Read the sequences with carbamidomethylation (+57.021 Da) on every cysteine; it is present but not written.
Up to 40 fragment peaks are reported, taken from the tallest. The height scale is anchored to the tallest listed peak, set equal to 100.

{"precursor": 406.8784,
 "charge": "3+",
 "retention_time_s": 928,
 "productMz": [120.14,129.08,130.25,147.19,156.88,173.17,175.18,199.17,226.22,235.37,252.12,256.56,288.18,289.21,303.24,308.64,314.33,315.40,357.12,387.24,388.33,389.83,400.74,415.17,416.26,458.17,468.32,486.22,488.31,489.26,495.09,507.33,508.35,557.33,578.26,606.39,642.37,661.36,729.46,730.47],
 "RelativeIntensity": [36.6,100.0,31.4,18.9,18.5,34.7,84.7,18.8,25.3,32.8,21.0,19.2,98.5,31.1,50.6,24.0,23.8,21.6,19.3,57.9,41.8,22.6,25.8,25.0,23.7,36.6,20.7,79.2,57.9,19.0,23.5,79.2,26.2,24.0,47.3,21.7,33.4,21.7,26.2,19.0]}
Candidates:
* QDAKPTAGFQR (prob. 0.99)
Elemental formula: C52H83N17O17 | Monoisotopic mass: 1217.6153 Da | Precursor mass error: -1.6 ppm | Residues whose order the peaks leave open: Q1-D2, A3-T6, G8-F9
Labelled peaks: 175.18 [y1], 303.24 [y2], 507.33 [y4], 578.26 [y5], 488.31 [y9++], 357.12 [b7++], 120.14 [imm. F], 508.35 [y4 isotope]

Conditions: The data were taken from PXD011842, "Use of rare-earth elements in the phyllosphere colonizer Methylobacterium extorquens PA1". In terms of species, the sample is from Methylorubrum extorquens PA1. The sample: strain: PA1; material: bacterial cells. The sample was digested using trypsin. Fragmentation: HCD; instrument: Orbitrap Fusion. Fragment m/z values are accurate only to about 0.5.